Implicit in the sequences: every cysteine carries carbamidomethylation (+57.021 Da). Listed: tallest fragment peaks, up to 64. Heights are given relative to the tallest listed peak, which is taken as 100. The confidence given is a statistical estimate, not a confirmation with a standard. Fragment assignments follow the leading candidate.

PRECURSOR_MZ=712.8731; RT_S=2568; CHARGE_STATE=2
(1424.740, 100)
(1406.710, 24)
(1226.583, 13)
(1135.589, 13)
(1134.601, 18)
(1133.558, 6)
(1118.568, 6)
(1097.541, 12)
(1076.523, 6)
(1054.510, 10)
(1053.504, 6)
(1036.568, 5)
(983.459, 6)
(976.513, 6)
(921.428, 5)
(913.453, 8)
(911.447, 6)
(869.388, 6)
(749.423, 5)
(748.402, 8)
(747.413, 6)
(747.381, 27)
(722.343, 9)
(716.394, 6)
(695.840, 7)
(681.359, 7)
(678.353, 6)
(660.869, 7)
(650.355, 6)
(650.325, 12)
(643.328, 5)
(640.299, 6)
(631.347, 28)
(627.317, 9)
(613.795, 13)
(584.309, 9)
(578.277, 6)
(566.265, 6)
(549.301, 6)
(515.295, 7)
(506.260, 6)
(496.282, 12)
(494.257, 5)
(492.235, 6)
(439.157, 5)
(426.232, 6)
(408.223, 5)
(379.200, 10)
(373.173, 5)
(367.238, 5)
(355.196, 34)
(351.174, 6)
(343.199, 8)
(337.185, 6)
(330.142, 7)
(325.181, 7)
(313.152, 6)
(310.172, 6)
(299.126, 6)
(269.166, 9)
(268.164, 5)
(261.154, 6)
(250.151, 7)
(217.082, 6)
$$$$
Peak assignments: 261.154 = y2 +NK, 650.355 = y5 +FLE, 747.413 = y6 +P, 631.347 = y11^2, 379.200 = b3 +YKS, 549.301 = b5 +AV, 678.353 = b6 +E, 373.173 = y3-NH3
Putative peptide: YKSAVEPFLENK, 0.90
Mods: none; Precursor error: -2.2 ppm; Intensity explained: 11%; Bond coverage: 6 of 11; Precursor neutral mass: 1423.732 Da; Order not fixed by the main ion series: K2-S3, A4-V5, F8-E10, N11-K12

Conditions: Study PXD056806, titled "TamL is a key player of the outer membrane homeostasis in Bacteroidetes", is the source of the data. The biological material was derived from Flavobacterium johnsoniae. Conditions of this sample: medium: CYE medium. The proteins had been digested by trypsin. The mass spectrometer used for acquisition was timsTOF Pro.